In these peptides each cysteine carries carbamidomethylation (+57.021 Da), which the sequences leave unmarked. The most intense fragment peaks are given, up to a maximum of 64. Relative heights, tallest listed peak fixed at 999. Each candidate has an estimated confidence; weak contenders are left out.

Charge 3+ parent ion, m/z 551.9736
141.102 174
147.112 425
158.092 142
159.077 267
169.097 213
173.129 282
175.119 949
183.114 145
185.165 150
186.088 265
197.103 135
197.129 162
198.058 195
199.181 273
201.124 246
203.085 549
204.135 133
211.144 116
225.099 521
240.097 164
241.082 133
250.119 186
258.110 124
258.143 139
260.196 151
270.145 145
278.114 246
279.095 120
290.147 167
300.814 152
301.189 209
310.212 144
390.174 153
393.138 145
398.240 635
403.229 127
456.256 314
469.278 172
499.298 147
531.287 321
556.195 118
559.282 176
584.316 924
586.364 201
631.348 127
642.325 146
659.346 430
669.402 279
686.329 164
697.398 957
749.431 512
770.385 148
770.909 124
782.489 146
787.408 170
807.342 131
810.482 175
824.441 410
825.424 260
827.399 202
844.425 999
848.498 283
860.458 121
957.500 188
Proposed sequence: ARLDQLLGQQQLDR (prob. 70%); else ARLDQILGQQQLDR (prob. 25%)
Precursor neutral mass: 1652.899 Da
Interpreted peaks, taking the likeliest candidate:
141.102 174 unassigned
147.112 425 unassigned
158.092 142 y1-NH3
159.077 267 unassigned
169.097 213 unassigned
173.129 282 unassigned
175.119 949 y1
183.114 145 unassigned
185.165 150 unassigned
186.088 265 unassigned
197.103 135 unassigned
197.129 162 unassigned
198.058 195 unassigned
199.181 273 unassigned
201.124 246 unassigned
203.085 549 unassigned
204.135 133 unassigned
211.144 116 unassigned
225.099 521 unassigned
240.097 164 unassigned
241.082 133 unassigned
250.119 186 unassigned
258.110 124 unassigned
258.143 139 unassigned
260.196 151 unassigned
270.145 145 unassigned
278.114 246 unassigned
279.095 120 unassigned
290.147 167 y2
300.814 152 unassigned
301.189 209 unassigned
310.212 144 unassigned
390.174 153 unassigned
393.138 145 unassigned
398.240 635 unassigned
403.229 127 y3
456.256 314 b4
469.278 172 unassigned
499.298 147 unassigned
531.287 321 y4
556.195 118 unassigned
559.282 176 unassigned
584.316 924 b5
586.364 201 unassigned
631.348 127 unassigned
642.325 146 y5-NH3
659.346 430 y5
669.402 279 a6
686.329 164 unassigned
697.398 957 b6
749.431 512 unassigned
770.385 148 y6-NH3
770.909 124 unassigned
782.489 146 a7
787.408 170 y6
807.342 131 unassigned
810.482 175 b7
824.441 410 unassigned
825.424 260 unassigned
827.399 202 y7-NH3
844.425 999 y7
848.498 283 unassigned
860.458 121 unassigned
957.500 188 y8
Probably mixed in: NYDYILSTGCAPPGK/3 at m/z 552.60, with 147.112 y1, 204.135 y2, 278.114 b2, 301.189 y3, 393.138 b3, 398.240 y4, 469.278 y5, 686.329 y7

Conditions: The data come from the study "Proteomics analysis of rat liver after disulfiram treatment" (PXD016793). organism=Rattus norvegicus. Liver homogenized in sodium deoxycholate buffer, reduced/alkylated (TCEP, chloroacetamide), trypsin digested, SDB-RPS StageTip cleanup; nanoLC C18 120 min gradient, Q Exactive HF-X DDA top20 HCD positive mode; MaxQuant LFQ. Recorded for this sample: strain: Sprague-Dawley; material: liver; treatment: none (standard diet alone); dose: 0 mg/kg body weight; medium: standard diet; time: 12 weeks. The peptides come from proteins digested with trypsin. The fragmentation method was HCD.